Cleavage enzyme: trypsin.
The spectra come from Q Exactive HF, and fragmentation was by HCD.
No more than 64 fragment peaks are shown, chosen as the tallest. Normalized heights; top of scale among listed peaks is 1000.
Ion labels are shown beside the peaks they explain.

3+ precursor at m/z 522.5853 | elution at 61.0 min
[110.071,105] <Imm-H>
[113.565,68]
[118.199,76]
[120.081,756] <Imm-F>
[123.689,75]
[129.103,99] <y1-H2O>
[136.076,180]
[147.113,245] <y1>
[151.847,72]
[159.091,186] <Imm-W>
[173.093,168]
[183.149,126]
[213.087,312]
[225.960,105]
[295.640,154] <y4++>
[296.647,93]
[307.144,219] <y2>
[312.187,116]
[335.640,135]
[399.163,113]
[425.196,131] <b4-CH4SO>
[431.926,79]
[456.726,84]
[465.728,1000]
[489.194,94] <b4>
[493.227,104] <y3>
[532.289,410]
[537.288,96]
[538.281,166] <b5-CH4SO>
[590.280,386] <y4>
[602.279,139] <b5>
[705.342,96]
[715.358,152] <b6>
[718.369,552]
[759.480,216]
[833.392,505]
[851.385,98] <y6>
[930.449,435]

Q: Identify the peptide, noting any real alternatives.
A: M(ox)GFHLLFNPWC(cam)K
How sure: 0.99

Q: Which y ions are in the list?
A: y1, y2, y3, y4 and y6.